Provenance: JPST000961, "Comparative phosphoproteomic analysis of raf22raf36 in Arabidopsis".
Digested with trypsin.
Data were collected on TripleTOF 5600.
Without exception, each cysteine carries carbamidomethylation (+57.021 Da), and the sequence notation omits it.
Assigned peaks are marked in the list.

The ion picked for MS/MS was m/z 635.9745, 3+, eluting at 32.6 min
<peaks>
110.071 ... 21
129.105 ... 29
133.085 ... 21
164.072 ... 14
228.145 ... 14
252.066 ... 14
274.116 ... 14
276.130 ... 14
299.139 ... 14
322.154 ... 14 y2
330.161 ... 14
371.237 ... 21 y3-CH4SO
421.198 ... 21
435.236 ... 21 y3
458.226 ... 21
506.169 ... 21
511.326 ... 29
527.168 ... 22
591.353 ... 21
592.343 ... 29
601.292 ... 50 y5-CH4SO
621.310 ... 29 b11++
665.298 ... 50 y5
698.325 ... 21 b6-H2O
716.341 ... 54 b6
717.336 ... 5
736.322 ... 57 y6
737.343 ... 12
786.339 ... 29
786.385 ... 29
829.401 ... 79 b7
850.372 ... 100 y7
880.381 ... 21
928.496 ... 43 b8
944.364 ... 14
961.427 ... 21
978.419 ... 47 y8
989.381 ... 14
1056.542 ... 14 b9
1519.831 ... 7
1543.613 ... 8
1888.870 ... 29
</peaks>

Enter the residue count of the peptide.
It has 16 residues.

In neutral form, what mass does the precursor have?
Multiplying (m/z − 1.00728) by 3 gives a neutral mass of 1904.902 Da.

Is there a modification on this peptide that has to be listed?
Yes. Modification list: oxidation on M3 and oxidation on M15.

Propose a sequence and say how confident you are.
{"DDM(ox)KPIIVQNADDIM(ox)R": 0.99}

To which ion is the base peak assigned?
That's y7 at m/z 850.372, in other words the last 7 residues (NADDIMR), charge 1+.

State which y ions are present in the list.
y2, y3, y5, y6, y7 and y8.

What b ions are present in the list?
b6, b7, b8, b9 and b11.